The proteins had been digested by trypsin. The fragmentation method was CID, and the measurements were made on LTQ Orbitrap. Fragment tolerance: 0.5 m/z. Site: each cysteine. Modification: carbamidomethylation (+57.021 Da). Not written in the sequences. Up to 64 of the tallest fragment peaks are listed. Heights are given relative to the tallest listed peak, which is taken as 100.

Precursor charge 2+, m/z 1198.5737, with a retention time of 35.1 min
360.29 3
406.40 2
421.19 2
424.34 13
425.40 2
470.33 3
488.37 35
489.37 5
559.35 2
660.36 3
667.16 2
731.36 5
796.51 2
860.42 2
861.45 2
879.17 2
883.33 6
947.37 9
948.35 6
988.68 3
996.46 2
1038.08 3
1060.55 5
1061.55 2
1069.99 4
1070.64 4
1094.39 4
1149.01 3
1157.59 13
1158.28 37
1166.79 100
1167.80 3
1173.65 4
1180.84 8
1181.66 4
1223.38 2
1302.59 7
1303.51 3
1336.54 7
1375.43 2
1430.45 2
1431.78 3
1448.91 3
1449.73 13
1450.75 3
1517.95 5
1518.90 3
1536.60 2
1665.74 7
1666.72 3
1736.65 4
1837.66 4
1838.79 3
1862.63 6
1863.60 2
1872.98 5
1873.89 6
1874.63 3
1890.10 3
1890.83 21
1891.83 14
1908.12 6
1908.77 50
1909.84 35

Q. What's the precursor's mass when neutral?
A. The neutral mass is 2395.133 Da, from (m/z − 1.00728) × 2.

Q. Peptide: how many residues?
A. A total of 21 residues.

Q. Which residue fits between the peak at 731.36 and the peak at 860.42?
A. The observed gap, 129.06, agrees with the residue mass of glutamate (E), 129.04.

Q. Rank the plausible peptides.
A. CPYISEESKELLSEATAPPM(+15.99)K (confidence 99%)

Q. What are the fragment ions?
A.
m/z 421.19: b3
m/z 470.33: y4-H2O
m/z 488.37: y4
m/z 489.37: y4 M+1
m/z 559.35: y5
m/z 660.36: y6
m/z 731.36: y7
m/z 860.42: y8
m/z 861.45: b7-H2O
m/z 947.37: y9
m/z 988.68: y18++
m/z 1060.55: y10
m/z 1061.55: y10 M+1
m/z 1069.99: y19++
m/z 1094.39: b9
m/z 1173.65: y11
m/z 1223.38: b10
m/z 1302.59: y12
m/z 1303.51: y12 M+1
m/z 1336.54: b11
m/z 1431.78: b12-H2O
m/z 1449.73: b12
m/z 1450.75: b12 M+1
m/z 1517.95: y14
m/z 1518.90: y14 M+1
m/z 1536.60: b13
m/z 1665.74: b14
m/z 1666.72: b14 M+1
m/z 1736.65: b15
m/z 1837.66: b16
m/z 1838.79: b16 M+1
m/z 1890.83: b17-H2O
m/z 1908.77: b17
m/z 1909.84: b17 M+1

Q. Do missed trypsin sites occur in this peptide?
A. Yes; the enzyme missed 1, after K9.

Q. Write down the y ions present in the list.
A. y4, y5, y6, y7, y8, y9, y10, y11, y12, y14, y18 and y19.

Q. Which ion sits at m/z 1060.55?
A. The peak at m/z 1060.55 is the ion y10, which here means the last 10 residues (LSEATAPPMK), charge 1+.

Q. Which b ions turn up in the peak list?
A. b3, b9, b10, b11, b12, b13, b14, b15, b16 and b17.